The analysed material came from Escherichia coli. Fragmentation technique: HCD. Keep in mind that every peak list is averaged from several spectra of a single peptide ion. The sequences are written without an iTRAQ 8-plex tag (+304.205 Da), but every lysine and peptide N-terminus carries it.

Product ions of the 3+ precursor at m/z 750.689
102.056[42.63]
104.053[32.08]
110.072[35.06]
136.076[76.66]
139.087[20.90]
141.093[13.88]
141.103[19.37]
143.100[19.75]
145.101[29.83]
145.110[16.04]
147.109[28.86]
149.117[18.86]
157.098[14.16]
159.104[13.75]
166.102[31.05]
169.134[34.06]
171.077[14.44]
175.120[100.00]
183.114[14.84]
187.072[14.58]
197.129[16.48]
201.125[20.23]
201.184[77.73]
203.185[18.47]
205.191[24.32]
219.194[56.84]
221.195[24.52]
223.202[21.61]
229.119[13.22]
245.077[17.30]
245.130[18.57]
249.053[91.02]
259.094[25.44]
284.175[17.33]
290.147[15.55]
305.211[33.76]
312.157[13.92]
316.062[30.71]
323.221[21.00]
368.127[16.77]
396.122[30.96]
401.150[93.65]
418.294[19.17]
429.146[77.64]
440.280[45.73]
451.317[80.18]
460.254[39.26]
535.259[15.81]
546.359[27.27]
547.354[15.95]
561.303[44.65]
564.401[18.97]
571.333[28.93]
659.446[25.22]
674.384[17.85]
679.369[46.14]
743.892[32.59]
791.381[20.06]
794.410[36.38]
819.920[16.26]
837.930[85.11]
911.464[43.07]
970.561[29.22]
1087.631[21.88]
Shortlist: {"C[+39.9949]GDIFSTESEYLTGLDR": "good"}
Explained intensity: 18%; Bonds covered: 5 of 16; Source protein: PEP-dependent dihydroxyacetone kinase, ADP-binding subunit DhaL (dhaL, P76014); Organism: Escherichia coli
Annotated peaks:
102.056[42.63] (Imm-E)
104.053[32.08] (?)
110.072[35.06] (?)
136.076[76.66] (Imm-Y)
139.087[20.90] (?)
141.093[13.88] (?)
141.103[19.37] (?)
143.100[19.75] (?)
145.101[29.83] (?)
145.110[16.04] (?)
147.109[28.86] (?)
149.117[18.86] (?)
157.098[14.16] (?)
159.104[13.75] (?)
166.102[31.05] (?)
169.134[34.06] (?)
171.077[14.44] (?)
175.120[100.00] (y1+)
183.114[14.84] (?)
187.072[14.58] (?)
197.129[16.48] (?)
201.125[20.23] (?)
201.184[77.73] (?)
203.185[18.47] (?)
205.191[24.32] (?)
219.194[56.84] (?)
221.195[24.52] (?)
223.202[21.61] (?)
229.119[13.22] (?)
245.077[17.30] (?)
245.130[18.57] (?)
249.053[91.02] (?)
259.094[25.44] (?)
284.175[17.33] (?)
290.147[15.55] (y2+)
305.211[33.76] (intact tag)
312.157[13.92] (?)
316.062[30.71] (?)
323.221[21.00] (?)
368.127[16.77] (?)
396.122[30.96] (?)
401.150[93.65] (?)
418.294[19.17] (?)
429.146[77.64] (?)
440.280[45.73] (?)
451.317[80.18] (?)
460.254[39.26] (y4+)
535.259[15.81] (?)
546.359[27.27] (?)
547.354[15.95] (?)
561.303[44.65] (y5+)
564.401[18.97] (?)
571.333[28.93] (?)
659.446[25.22] (?)
674.384[17.85] (y6+)
679.369[46.14] (?)
743.892[32.59] (?)
791.381[20.06] (?)
794.410[36.38] (?)
819.920[16.26] (?)
837.930[85.11] (?)
911.464[43.07] (?)
970.561[29.22] (?)
1087.631[21.88] (?)